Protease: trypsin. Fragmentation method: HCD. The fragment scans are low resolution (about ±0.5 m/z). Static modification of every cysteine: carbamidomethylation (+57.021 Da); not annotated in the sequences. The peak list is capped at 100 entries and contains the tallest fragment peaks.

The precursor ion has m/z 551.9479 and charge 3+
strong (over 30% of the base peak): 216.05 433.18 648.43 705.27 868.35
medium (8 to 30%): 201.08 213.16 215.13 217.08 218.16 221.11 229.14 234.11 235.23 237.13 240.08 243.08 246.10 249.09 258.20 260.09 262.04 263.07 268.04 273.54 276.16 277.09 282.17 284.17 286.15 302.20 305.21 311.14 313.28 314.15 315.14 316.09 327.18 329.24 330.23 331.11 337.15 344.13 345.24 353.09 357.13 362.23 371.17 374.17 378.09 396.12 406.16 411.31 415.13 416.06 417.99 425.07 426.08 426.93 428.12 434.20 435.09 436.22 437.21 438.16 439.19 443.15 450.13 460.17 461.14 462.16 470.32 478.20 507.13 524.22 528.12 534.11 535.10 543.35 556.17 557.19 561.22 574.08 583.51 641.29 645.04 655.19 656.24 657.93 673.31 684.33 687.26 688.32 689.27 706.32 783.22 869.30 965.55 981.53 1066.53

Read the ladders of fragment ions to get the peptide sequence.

A neutral mass of 1652.822 Da follows from the precursor at m/z 551.9479 with charge 3+.

From a start of water plus a proton (19.018), the y ions read from the C-terminal end:
y2 234.11: +215.09 = a mass that would fit K/Q + S, or N + T
y3 362.23: +128.12 = K/Q
y4 433.18: +70.95 = A
y5 561.22: +128.04 = K/Q
y6 648.43: +87.21 = S
y7 705.27: +56.84 = G
y8 868.35: +163.08 = Y
y9 981.53: +113.18 = L/I
Beyond the last y ion, up to the whole peptide (MH+): 672.30 = a gap (residues unknown)

b series from the N-terminal end, starting value H+ (1.007):
b2 246.10: +245.09 = a mass that would fit M + N
b3 374.17: +128.07 = K/Q
b4 461.14: +86.97 = S
b6 673.31: +212.17 = a mass that would fit D + P, or L/I + V

So far the sequence reads [245.09](K/Q)S[212.17]LYGS(K/Q)A(K/Q)[215.09], with masses in place of the unread parts. Any L could be I.

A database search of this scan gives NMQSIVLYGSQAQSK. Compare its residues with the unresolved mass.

- NM: calculated 245.083, observed 245.09
- IV: calculated 212.152, observed 212.17
- SK: calculated 215.127, observed 215.09
Calculated mass 1652.819 Da; observed 1652.822 Da.

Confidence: 0.99
Interpreted peaks: 234.11 (y2), 246.10 (b2), 344.13 (y3-H2O or y7-H2O^2), 357.13 (b3-NH3), 362.23 (y3), 374.17 (b3), 433.18 (y4), 434.20 (y4 13C), 443.15 (b4-H2O), 461.14 (b4), 561.22 (y5), 648.43 (y6), 656.24 (b6-NH3), 673.31 (b6), 705.27 (y7), 706.32 (y7 13C), 868.35 (y8), 869.30 (y8 13C), 981.53 (y9)